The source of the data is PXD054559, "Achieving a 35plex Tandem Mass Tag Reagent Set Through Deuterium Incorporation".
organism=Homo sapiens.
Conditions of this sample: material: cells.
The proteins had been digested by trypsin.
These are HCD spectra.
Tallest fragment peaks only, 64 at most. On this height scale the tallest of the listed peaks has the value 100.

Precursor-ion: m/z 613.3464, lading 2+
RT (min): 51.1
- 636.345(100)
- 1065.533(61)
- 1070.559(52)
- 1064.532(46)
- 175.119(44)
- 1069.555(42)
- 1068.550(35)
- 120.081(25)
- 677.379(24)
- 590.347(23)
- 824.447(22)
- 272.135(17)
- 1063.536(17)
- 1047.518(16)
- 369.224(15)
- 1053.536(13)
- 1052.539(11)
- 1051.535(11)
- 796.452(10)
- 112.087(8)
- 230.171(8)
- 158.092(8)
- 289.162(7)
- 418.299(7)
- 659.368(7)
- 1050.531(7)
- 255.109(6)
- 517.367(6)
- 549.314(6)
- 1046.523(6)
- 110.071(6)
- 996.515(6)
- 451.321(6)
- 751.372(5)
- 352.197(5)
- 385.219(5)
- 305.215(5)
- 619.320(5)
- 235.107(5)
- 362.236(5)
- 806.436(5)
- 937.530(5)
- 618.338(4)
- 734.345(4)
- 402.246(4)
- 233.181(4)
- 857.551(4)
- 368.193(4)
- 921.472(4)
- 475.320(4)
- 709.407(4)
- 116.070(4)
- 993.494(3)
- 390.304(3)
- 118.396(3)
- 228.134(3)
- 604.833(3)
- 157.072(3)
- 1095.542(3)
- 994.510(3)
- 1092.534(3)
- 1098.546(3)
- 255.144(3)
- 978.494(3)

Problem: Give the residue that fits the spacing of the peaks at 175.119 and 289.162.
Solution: That is a gap of 114.043, so it matches asparagine (N) (residue mass 114.043).

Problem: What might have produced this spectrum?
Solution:
  (tmtpro)-GLDSFLNR 99%

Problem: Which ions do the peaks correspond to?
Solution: y1 175.119; y2 289.162; y3 402.246; y4 549.314; y5 636.345; y6 751.372; b1 362.236; b2 475.320; b3 590.347; b4 677.379; b5 824.447; b6 937.530; y1-NH3 158.092; y2-NH3 272.135; y3-NH3 385.219; y5-H2O 618.338; y5-NH3 619.320; y6-NH3 734.345; b4-H2O 659.368; b5-H2O 806.436; a5 796.452; p-NH3 2+ 604.833; LN internal 228.134; SF internal 235.107; R-NH3 immonium 112.087; F immonium 120.081; intact tag 305.215

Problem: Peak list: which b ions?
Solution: b1, b2, b3, b4, b5 and b6.

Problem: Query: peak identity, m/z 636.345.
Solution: Peak at m/z 636.345, assigned y5: the last 5 residues (SFLNR), charge 1+.

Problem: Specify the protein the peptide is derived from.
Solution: Serine/threonine-protein phosphatase 1 regulatory subunit 10 (PPP1R10, Q96QC0), residues 14 to 21.